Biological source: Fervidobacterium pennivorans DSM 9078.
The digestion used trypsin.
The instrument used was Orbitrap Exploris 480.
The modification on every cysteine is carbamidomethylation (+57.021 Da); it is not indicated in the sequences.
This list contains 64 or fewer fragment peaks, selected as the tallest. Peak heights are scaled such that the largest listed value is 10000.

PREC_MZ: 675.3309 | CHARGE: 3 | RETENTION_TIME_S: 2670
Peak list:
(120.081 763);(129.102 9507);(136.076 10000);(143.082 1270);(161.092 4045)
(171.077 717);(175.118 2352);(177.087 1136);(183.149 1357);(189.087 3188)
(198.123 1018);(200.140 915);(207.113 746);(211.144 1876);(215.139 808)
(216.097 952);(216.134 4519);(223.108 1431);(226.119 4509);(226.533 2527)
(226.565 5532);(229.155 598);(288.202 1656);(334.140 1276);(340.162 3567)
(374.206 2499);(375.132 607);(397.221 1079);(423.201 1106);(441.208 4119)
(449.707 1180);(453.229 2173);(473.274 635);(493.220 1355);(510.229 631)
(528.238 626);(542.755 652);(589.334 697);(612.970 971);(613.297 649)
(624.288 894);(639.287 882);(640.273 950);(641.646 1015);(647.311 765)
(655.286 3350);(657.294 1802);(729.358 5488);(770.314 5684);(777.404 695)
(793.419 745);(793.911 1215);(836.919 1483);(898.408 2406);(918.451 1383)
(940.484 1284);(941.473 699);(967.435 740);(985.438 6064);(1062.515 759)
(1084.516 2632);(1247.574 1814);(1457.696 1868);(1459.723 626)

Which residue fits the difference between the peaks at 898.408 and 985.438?
Observed difference: 87.030. Matching residue: serine (S). Residue mass: 87.032.

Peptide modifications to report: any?
No, none to report.

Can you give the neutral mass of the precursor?
2022.971 Da, from (m/z − 1.00728) × 3.

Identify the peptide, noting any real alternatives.
TSYSKPLYVSKDSDFMR
Confidence: confident

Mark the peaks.
- y1+, 175.118
- y3+, 453.229
- y5+, 655.286
- y6+, 770.314
- y7+, 898.408
- y7++, 449.707
- y8+, 985.438
- y8++, 493.220
- y9+, 1084.516
- y9++, 542.755
- y10+, 1247.574
- y10++, 624.288
- y12+, 1457.696
- y12++, 729.358
- y14++, 836.919
- y15++, 918.451
- y16+++, 641.646
- b2+, 189.087
- b8+, 940.484
- y8-H2O+, 967.435
- b2-H2O+, 171.077
- b3-H2O+, 334.140
- a2+, 161.092
- internal PL-CO, 183.149
- internal SK-H2O, 198.123
- internal PL, 211.144
- internal SK, 216.134
- internal PLY, 374.206
- internal PLYV, 473.274
- imm. F, 120.081
- imm. Y, 136.076